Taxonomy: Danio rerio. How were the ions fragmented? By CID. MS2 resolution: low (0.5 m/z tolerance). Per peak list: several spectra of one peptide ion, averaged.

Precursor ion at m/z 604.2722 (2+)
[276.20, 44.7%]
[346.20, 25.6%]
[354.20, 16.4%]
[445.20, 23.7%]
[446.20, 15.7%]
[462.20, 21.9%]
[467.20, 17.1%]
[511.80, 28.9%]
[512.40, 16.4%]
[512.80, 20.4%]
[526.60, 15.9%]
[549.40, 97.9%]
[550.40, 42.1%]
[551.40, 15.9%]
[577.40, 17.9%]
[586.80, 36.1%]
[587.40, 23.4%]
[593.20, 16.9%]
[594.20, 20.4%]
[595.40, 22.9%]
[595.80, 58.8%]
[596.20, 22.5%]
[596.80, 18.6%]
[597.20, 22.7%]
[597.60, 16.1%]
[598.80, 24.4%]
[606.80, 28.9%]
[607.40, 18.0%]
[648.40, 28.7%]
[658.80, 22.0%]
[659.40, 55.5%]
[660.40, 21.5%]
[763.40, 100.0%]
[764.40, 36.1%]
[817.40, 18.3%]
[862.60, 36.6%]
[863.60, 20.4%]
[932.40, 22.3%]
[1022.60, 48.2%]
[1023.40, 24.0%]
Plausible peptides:
* GQC(+57.02)VDVSADTR: 99%
Calculated monoisotopic mass: 1206.5299 Da
Fragment ions: y2 at 276.20; b3 at 346.20; b4 at 445.20; y4 at 462.20; y9^2 at 511.80; y5 at 549.40; y5 iso1 at 550.40; precursor-18^2 at 595.40; y6 at 648.40; b6 at 659.40; b6 iso1 at 660.40; y7 at 763.40; y7 iso1 at 764.40; b8 at 817.40; y8 at 862.60; y8 iso1 at 863.60; b9 at 932.40; y9 at 1022.60; y9 iso1 at 1023.40